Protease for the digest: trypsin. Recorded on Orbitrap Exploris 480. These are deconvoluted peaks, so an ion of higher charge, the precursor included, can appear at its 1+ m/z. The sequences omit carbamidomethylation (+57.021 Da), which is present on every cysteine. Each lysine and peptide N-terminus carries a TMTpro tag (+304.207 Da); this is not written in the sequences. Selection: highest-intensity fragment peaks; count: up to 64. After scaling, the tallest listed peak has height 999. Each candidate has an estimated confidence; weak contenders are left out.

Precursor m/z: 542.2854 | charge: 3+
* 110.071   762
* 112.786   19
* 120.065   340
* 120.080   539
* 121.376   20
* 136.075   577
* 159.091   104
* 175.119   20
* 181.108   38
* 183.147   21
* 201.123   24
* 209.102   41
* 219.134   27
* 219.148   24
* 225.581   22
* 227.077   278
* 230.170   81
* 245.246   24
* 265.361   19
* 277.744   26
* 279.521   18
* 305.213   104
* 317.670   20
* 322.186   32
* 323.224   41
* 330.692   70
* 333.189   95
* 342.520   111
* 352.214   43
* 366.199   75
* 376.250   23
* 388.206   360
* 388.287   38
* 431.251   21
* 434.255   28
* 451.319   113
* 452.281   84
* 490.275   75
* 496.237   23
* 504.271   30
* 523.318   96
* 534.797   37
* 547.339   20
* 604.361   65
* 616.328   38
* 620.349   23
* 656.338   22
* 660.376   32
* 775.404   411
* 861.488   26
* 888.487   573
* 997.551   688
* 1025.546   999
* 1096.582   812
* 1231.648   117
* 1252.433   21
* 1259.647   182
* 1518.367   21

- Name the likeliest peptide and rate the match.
  FAHDLHAYFVT, probability 99%

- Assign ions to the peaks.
  immonium H 110.071, y1 120.065, immonium F 120.080, immonium Y 136.075, internal AH-CO 181.108, y2-H2O 201.123, internal AH 209.102, y2 219.134, intact tag 305.213, internal LHA 322.186, b3 2+ 330.692, y3 366.199, b4 2+ 388.206, b1 452.281, b6-H2O 2+ 504.271, b2 523.318, b3 660.376, b4 775.404, b5 888.487, a6 997.551, b6 1025.546, b7 1096.582, a8 1231.648, b8 1259.647

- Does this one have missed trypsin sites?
  No, none.